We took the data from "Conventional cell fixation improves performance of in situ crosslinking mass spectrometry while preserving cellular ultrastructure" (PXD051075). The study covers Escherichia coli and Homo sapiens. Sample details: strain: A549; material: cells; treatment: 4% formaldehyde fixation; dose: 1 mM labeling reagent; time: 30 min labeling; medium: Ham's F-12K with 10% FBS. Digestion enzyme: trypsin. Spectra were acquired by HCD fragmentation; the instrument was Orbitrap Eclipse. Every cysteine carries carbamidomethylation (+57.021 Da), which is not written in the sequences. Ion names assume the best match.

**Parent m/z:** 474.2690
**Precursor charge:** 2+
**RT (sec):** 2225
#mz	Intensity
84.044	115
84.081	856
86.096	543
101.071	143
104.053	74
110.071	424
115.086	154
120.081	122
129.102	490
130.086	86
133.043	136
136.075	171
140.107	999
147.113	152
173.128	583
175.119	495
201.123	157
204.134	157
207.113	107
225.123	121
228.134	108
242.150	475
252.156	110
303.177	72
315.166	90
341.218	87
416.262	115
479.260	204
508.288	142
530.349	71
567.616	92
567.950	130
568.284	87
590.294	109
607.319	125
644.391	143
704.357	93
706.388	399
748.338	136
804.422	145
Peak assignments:
147.113	y1
204.134	y2
479.260	y4
607.319	y5
706.388	y6
242.150	b2
341.218	b3
129.102	y1-H2O
130.086	y1-NH3
315.166	y3-NH3
590.294	y5-NH3
225.123	b2-NH3
84.044	imm(Q-NH3)
84.081	imm(K-NH3)
101.071	imm(Q)
120.081	imm(F)
Putative IDs:
1. GK(prop)VQFQGK [90%]
PTMs: propionylation on K2
Monoisotopic mass: 946.5236 Da
Error: -0.2 ppm
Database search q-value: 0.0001
Protein: Lupus La protein (SSB, P05455)
Location: 353-360
Protein's organism: Homo sapiens